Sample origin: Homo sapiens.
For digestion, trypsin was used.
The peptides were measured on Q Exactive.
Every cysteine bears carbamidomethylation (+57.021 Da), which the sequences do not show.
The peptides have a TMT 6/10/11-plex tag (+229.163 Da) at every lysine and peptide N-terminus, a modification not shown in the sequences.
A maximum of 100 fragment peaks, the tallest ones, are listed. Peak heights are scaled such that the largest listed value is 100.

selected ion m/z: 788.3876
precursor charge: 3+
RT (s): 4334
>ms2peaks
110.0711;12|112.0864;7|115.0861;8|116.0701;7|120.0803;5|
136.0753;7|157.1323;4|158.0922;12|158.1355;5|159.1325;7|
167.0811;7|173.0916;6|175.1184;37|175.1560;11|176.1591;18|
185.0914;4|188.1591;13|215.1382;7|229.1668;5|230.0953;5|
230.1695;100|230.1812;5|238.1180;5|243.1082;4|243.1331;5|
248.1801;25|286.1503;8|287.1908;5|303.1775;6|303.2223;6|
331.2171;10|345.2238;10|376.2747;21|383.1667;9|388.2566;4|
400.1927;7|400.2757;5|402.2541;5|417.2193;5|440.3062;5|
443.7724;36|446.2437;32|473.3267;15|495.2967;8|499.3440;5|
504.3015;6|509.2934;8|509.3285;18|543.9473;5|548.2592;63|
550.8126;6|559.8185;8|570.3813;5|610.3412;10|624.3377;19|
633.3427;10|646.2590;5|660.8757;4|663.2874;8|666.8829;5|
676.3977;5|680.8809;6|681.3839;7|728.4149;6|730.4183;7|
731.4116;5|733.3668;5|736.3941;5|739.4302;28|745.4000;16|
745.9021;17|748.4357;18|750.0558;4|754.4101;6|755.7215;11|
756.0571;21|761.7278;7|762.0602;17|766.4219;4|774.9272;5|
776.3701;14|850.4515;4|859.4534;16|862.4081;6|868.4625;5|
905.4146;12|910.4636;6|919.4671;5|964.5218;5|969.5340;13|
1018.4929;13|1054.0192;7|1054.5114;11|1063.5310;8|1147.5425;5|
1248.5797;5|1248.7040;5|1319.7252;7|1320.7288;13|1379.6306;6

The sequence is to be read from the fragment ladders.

The precursor is at m/z 788.3876, its charge is 3+, and its neutral mass is 2362.141 Da.

y series, C-terminal end first, starting from the mass of water plus a proton (19.018):
y1 175.1184: +156.1006 = R
y2 303.1775: +128.0591 = Q
y3 417.2193: +114.0418 = N
y4 548.2592: +131.0399 = M
y5 663.2874: +115.0282 = D
y6 776.3701: +113.0827 = L/I
y7 905.4146: +129.0445 = E
y8 1018.4929: +113.0783 = L/I
y9 1147.5425: +129.0496 = E
y10 1248.5797: +101.0372 = T
y11 1379.6306: +131.0509 = M
Going from the last y ion to the whole peptide (MH+): 983.52 = unidentified residues

b-ion series, N-terminus onward, starting at 1.007 (a proton):
b1 331.2171: +330.2098 = T with the terminal +229.16
b2 446.2437: +115.0266 = D

The complement of y 1379.6306 lies 538.28 from b 446.2437: unidentified residues

That gives TD<gap 538.28>MTELELDMNQR; these steps do not settle the rest. L stands for leucine or isoleucine, which have the same mass.

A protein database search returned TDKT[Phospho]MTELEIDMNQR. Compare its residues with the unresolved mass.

The gap of 538.28 is K[TMT6plex]T[Phospho], calculated 538.272.
The whole peptide comes to 2362.132 Da, against 2362.141 measured.

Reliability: 0.99
Fragment annotation: 112.0864 = imm R-NH3; 158.0922 = y1-NH3+; 175.1184 = y1+; 230.1695 = cleaved tag; 286.1503 = y2-NH3+; 303.1775 = y2+; 303.2223 = a1+; 331.2171 = b1+; 400.1927 = y3-NH3+; 402.2541 = b3++; 417.2193 = y3+; 443.7724 = b4-H3PO4++; 446.2437 = b2+; 509.2934 = b5-H3PO4++; 548.2592 = y4+; 559.8185 = b6-H3PO4++; 624.3377 = b7-H3PO4++; 646.2590 = y5-NH3+; 663.2874 = y5+; 680.8809 = b8-H3PO4++; 681.3839 = b8-H3PO4++ isotope; 745.4000 = b9-H3PO4++; 745.9021 = b9-H3PO4++ isotope; 755.7215 = parent-H3PO4+++; 756.0571 = parent-H3PO4+++ isotope; 776.3701 = y6+; 859.4534 = b11-H3PO4++; 905.4146 = y7+; 910.4636 = y13-H3PO4++; 1018.4929 = y8+; 1147.5425 = y9+; 1248.5797 = y10+; 1379.6306 = y11+